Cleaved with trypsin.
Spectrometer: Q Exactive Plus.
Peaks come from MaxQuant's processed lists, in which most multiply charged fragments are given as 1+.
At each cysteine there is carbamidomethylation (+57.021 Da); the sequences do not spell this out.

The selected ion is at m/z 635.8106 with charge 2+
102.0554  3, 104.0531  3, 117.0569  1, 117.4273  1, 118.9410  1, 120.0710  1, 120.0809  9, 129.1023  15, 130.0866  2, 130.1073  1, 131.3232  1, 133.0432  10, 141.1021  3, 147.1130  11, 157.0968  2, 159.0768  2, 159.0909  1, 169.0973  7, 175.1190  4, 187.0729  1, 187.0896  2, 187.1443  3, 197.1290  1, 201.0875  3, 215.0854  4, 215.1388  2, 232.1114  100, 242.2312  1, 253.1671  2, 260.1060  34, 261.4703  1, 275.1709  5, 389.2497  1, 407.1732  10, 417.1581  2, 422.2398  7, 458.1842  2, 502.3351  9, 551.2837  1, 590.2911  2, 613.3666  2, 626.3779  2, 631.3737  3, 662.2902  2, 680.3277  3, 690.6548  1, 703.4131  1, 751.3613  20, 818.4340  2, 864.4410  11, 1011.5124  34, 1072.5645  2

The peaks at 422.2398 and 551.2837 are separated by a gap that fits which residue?
With a residue mass of 129.0426, glutamate (E) matches the gap of 129.0439.

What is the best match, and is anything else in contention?
CVFLAEEFGAK - 0.99

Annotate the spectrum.
a(2) (232.1114); b(2) (260.1060); y(9) (1011.5124); y(7) (751.3613); y(1)-H2O (129.1023); y(8) (864.4410); y(1) (147.1130); b(3) (407.1732); a(1) (133.0432); Imm-F (120.0809); y(4) (422.2398); y(3) (275.1709); Imm-E (102.0554); y(6) (680.3277); internal AE (201.0875); y(1)-NH3 (130.0866); y(5) (551.2837); y(1)-H2O iso1 (130.1073)

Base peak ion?
What appears at m/z 232.1114 is a(2), namely the first 2 residues (CV), charge 1+, minus CO.

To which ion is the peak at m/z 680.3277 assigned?
The signal at m/z 680.3277 corresponds to y(6), namely the last 6 residues (EEFGAK), charge 1+.